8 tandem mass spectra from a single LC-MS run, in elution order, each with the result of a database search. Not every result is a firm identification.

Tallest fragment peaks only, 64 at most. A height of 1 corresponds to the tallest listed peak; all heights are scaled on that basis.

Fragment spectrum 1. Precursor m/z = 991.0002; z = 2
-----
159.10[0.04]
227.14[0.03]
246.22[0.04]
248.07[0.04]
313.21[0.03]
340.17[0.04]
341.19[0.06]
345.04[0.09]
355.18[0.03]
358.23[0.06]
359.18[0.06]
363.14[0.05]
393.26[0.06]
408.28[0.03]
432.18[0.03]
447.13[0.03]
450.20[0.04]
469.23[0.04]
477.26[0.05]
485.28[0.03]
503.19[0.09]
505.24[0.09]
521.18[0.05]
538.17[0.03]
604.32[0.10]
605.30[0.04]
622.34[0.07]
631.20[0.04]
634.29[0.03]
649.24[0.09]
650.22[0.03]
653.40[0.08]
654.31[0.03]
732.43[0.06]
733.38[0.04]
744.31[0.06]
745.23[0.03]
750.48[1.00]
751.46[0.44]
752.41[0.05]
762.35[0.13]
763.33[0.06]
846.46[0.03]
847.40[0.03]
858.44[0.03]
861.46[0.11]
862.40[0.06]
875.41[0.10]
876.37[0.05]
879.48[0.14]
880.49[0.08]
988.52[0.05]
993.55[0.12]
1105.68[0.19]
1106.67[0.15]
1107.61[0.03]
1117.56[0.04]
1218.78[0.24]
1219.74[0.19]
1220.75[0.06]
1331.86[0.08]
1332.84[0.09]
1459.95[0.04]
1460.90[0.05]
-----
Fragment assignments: no assignments
Proposed peptide: no reliable match

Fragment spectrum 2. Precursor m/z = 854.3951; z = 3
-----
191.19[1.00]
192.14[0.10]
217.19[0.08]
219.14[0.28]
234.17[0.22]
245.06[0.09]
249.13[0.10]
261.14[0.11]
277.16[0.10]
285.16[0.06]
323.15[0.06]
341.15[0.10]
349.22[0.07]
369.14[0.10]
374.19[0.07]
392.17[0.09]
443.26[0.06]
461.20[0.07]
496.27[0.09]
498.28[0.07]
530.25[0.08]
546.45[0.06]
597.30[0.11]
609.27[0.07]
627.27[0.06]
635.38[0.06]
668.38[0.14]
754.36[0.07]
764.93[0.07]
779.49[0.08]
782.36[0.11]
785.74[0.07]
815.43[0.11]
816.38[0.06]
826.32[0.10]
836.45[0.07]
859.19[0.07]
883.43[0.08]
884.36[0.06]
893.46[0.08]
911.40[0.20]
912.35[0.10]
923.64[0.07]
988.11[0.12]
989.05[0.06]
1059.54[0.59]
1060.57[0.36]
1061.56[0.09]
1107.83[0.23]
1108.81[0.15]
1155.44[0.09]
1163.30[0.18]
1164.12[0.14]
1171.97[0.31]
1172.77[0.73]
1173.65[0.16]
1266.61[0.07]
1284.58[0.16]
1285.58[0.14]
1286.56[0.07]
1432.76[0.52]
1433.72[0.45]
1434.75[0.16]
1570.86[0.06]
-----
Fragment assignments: 191.19: a(2)+; 217.19: y(2)-NH3+; 219.14: b(2)+; 234.17: y(2)+; 349.22: y(3)+; 496.27: y(4)+; 498.28: b(5)-H2O+; 530.25: y(9)++; 597.30: y(5)+; 668.38: y(6)+; 785.74: y(13)++; 815.43: y(7)+; 816.38: y(7)+ iso1; 859.19: y(14)++; 923.64: y(15)++; 988.11: y(16)++; 1059.54: y(9)+; 1060.57: y(9)+ iso1; 1107.83: y(19)++; 1155.44: b(20)-H2O++; 1163.30: y(20)-H2O++; 1171.97: y(20)++; 1172.77: y(10)+; 1173.65: y(10)+ iso1; 1432.76: y(12)+; 1433.72: y(12)+ iso1
Proposed peptide: AFED(-h2o)AAEEFHPYIPFFATFDSK
Match probability: 0.75
Runners-up: AFE(-h2o)DAAEEFHPYIPFFATFDSK (confidence 0.10)
Organism: Homo sapiens

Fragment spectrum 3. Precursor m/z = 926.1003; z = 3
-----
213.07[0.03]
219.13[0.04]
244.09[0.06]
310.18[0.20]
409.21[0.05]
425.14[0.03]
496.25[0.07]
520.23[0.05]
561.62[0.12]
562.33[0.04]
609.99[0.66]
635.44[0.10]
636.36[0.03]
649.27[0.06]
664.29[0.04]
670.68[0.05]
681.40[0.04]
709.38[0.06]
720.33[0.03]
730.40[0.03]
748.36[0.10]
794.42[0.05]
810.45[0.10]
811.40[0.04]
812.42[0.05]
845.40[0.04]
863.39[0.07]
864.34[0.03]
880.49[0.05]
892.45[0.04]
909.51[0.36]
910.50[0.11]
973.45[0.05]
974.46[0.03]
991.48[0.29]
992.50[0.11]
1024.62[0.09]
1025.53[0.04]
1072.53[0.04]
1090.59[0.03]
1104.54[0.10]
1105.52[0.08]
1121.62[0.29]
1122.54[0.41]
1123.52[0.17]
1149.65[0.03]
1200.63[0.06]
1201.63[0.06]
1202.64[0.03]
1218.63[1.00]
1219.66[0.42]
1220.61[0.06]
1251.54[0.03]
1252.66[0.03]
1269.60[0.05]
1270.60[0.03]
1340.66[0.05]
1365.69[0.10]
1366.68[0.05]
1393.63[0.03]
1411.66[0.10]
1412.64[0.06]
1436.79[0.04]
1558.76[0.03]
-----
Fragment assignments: 310.18: y(2)+; 425.14: y(3)+; 496.25: b(8)++; 520.23: b(4)+; 561.62: y(10)++ or b(9)++; 609.99: y(11)++; 635.44: b(10)++ or y(5)-NH3+; 649.27: b(5)+; 709.38: y(6)+; 730.40: b(6)-H2O+; 748.36: b(6)+; 810.45: y(7)+; 811.40: y(7)+ iso1; 845.40: b(7)-H2O+; 863.39: b(7)+; 864.34: b(7)+ iso1; 892.45: y(8)-NH3+; 909.51: y(8)+; 910.50: y(8)+ iso1; 973.45: b(8)-H2O+; 991.48: b(8)+; 992.50: b(8)+ iso1; 1024.62: y(9)+; 1104.54: b(9)-H2O+ or y(10)-NH3+; 1121.62: y(10)+; 1122.54: b(9)+; 1123.52: b(9)+ iso1; 1200.63: y(11)-H2O+; 1201.63: y(11)-NH3+; 1202.64: y(11)-NH3+ iso1; 1218.63: y(11)+; 1219.66: y(11)+ iso1; 1251.54: b(10)-H2O+; 1252.66: b(10)-NH3+; 1269.60: b(10)+; 1270.60: b(10)+ iso1; 1340.66: b(11)+; 1365.69: y(12)+; 1366.68: y(12)+ iso1; 1393.63: b(12)-H2O+; 1411.66: b(12)+; 1412.64: b(12)+ iso1; 1436.79: y(13)+; 1558.76: b(13)+
Proposed peptide: (fo)-FSKEEVDQMFAAFPPDVTGNLDYK
Match probability: 0.75
Runners-up: FS(fo)KEEVDQMFAAFPPDVTGNLDYK (confidence 0.05)
Organism: Homo sapiens

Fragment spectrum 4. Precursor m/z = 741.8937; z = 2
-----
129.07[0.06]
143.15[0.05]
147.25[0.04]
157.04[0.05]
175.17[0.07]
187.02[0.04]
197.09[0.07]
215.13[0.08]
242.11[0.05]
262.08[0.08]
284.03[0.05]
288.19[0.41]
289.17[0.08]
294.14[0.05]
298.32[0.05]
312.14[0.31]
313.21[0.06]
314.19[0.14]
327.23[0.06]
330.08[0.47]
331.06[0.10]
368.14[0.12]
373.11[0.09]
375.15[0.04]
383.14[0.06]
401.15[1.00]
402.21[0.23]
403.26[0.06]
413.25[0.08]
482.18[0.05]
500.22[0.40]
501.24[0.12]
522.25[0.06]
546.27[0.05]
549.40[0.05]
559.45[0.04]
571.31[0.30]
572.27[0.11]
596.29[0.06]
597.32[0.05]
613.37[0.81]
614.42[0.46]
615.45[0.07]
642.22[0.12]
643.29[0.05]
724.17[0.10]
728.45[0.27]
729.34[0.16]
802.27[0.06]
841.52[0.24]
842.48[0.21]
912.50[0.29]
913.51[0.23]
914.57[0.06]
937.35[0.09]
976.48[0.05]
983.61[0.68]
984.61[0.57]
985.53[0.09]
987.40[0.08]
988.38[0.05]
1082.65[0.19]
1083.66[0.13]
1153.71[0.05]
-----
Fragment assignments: 157.04: y(1)-H2O+; 175.17: y(1)+; 187.02: a(2)+; 197.09: b(2)-H2O+; 215.13: b(2)+; 288.19: y(2)+; 312.14: b(3)-H2O+; 330.08: b(3)+; 373.11: a(4)+; 383.14: b(4)-H2O+; 401.15: b(4)+; 402.21: b(4)+ iso1; 403.26: y(3)+; 482.18: b(5)-H2O+; 500.22: b(5)+; 501.24: b(5)+ iso1; 571.31: b(6)+; 572.27: b(6)+ iso1; 596.29: y(5)-NH3+; 613.37: y(5)+; 642.22: b(7)+; 643.29: b(7)+ iso1; 728.45: y(6)+; 729.34: y(6)+ iso1; 841.52: y(7)+; 912.50: y(8)+; 983.61: y(9)+; 1082.65: y(10)+; 1083.66: y(10)+ iso1; 1153.71: y(11)+
Proposed peptide: (fo)-VSDAVAALDPLDLR
Match probability: 0.90
Theoretical neutral mass: 1481.7726 Da
Backbone bonds with an ion: 11 of 13
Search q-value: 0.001
Organism: Homo sapiens

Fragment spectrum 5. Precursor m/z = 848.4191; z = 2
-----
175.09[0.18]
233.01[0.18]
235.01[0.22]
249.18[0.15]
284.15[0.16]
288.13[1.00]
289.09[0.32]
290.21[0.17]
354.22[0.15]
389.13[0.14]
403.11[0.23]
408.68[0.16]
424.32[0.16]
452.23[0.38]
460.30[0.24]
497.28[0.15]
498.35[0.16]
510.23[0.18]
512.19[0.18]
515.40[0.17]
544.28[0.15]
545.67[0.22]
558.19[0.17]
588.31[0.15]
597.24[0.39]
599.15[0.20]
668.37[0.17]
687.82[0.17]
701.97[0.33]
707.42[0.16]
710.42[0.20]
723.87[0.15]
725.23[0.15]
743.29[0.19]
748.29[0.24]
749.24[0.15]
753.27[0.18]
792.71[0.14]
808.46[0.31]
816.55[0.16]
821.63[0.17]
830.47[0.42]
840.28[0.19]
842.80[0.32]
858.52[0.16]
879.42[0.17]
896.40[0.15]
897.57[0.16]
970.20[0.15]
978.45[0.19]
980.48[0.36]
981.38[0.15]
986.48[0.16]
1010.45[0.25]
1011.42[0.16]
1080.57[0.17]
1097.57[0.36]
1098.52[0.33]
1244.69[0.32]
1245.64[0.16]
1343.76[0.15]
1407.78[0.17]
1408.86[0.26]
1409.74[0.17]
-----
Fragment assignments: 175.09: y(1)+; 288.13: y(2)+; 403.11: y(3)+; 424.32: a(3)+; 452.23: b(3)+; 460.30: y(4)+; 597.24: y(5)+; 599.15: b(4)+; 668.37: b(5)-H2O+; 710.42: y(6)+; 879.42: y(7)-NH3+; 896.40: y(7)+; 986.48: b(7)+; 1010.45: y(8)+; 1011.42: y(8)+ iso1; 1080.57: y(9)-NH3+; 1097.57: y(9)+; 1244.69: y(10)+; 1245.64: y(10)+ iso1; 1407.78: y(11)+
Proposed peptide: (fo)-FLYFSNWLHGDLR
Match probability: 0.85
Theoretical neutral mass: 1694.8205 Da
Backbone bonds with an ion: 11 of 12
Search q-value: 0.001
Organism: Homo sapiens

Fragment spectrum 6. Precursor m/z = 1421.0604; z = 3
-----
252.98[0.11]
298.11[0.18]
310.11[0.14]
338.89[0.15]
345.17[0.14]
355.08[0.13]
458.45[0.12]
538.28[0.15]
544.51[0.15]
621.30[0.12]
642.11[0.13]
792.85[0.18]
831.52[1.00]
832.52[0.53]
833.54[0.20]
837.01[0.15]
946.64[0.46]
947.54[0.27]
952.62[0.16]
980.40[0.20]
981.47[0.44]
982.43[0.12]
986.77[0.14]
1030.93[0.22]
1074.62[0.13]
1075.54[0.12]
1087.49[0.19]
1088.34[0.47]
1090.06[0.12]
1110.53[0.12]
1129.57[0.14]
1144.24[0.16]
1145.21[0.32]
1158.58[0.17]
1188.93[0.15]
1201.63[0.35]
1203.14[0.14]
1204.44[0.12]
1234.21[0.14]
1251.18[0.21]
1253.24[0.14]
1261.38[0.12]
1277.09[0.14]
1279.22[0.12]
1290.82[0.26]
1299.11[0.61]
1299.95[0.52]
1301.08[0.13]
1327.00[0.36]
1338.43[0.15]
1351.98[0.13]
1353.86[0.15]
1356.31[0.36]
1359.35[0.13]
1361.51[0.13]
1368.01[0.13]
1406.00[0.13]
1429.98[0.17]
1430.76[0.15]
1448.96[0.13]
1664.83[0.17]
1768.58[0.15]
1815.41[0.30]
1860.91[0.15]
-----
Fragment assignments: 298.11: b(3)+; 345.17: y(3)+; 458.45: y(4)+; 621.30: y(5)+; 831.52: y(7)+; 832.52: y(7)+ iso1; 837.01: y(14)++; 946.64: y(8)+; 947.54: y(8)+ iso1; 981.47: b(10)+; 982.43: b(10)+ iso1; 1074.62: y(9)+; 1087.49: y(19)++; 1144.24: y(20)++; 1234.21: y(34)+++; 1299.11: y(23)++; 1351.98: b(26)++; 1429.98: y(12)+
Proposed peptide: LALYTACGGMNPQECLPVILDVGTENEELLKDPLYIGLR
Match probability: 0.90
Theoretical neutral mass: 4260.1520 Da
Backbone bonds with an ion: 15 of 38
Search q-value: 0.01
Organism: Homo sapiens

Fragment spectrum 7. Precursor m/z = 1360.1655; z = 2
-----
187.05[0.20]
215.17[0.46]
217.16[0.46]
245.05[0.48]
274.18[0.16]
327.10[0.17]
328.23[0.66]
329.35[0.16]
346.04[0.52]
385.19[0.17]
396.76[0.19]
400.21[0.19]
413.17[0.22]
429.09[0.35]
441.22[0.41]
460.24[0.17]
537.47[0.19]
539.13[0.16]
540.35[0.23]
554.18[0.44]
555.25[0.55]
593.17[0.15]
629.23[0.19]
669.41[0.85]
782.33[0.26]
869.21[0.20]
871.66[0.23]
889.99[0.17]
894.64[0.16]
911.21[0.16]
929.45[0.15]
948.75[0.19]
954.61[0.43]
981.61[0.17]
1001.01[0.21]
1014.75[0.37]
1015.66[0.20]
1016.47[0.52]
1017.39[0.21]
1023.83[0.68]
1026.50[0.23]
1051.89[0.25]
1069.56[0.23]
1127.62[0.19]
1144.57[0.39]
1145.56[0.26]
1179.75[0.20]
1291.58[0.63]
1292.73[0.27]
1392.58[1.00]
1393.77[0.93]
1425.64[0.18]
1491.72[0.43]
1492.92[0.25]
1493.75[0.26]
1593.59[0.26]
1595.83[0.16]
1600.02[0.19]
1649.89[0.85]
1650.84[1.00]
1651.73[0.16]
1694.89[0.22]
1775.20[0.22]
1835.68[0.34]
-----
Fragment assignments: 217.16: a(2)+; 245.05: b(2)+; 328.23: b(3)-H2O+; 346.04: b(3)+; 441.22: b(4)-H2O+; 540.35: b(5)-H2O+; 554.18: y(4)+; 669.41: y(5)+; 782.33: y(6)+; 929.45: y(7)+; 1016.47: y(8)+; 1017.39: y(8)+ iso1; 1023.83: y(18)++; 1069.56: b(10)+; 1127.62: y(9)-NH3+; 1144.57: y(9)+; 1145.56: y(9)+ iso1; 1291.58: y(10)+; 1292.73: y(10)+ iso1; 1392.58: y(11)+; 1393.77: y(11)+ iso1; 1491.72: y(12)+; 1492.92: y(12)+ iso1; 1649.89: y(14)+; 1650.84: y(14)+ iso1
Proposed peptide: IMTLVDPNGQGTVTFQSFIDFMTR with an M+1 precursor
Match probability: 0.75
Runners-up: IMTLVDPN(deam)GQGTVTFQSFIDFMTR (confidence 0.05)
Organism: Homo sapiens

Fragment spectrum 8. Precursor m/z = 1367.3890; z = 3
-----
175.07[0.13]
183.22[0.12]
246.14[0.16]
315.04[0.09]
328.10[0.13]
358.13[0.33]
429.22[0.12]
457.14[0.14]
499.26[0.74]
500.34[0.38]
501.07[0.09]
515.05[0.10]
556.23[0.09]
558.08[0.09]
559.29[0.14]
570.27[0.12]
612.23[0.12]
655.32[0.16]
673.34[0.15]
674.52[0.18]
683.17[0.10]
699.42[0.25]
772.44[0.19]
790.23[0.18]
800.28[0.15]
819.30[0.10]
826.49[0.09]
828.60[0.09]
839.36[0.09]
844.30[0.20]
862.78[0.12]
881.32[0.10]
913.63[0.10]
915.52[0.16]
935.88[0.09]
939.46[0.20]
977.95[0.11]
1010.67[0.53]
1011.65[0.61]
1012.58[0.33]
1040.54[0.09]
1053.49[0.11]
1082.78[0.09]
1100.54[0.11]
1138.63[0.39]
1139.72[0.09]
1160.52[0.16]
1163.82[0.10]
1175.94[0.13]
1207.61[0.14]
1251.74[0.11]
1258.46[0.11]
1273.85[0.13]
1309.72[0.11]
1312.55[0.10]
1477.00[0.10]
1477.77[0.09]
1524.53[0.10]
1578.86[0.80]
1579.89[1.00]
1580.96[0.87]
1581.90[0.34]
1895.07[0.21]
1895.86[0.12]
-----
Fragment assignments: 175.07: y(1)+; 246.14: y(2)+; 328.10: y(3)-NH3+; 358.13: a(3)+; 499.26: y(5)+; 612.23: y(6)+; 699.42: y(7)+; 839.36: y(16)++; 844.30: b(8)-NH3+; 913.63: y(9)+; 1010.67: y(10)+; 1138.63: y(11)+; 1139.72: y(11)+ iso1; 1175.94: y(22)++; 1251.74: y(12)+; 1309.72: b(24)++; 1578.86: y(15)+
Proposed peptide: AWQTATTTLNASNLIYPIFVTDVPDDIQPITSLPGVAR with an M+1 precursor
Match probability: 0.40
Runners-up: AWQ(deam)TATTTLNASNLIYPIFVTDVPDDIQPITSLPGVAR (confidence 0.35); AWQTATTTLN(deam)ASNLIYPIFVTDVPDDIQPITSLPGVAR (confidence 0.05)
Organism: Homo sapiens

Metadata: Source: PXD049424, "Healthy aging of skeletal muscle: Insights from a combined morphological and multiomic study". This one is from Homo sapiens. Experimental condition: material: skeletal muscle biopsy; clinical group: healthy (no neuromuscular disorder); extract: whole tissue protein lysate, tryptic digest. Proteolytic enzyme: trypsin. Data were collected with HCD fragmentation on Orbitrap Fusion Lumos. The fragment scans are low resolution (about ±0.5 m/z).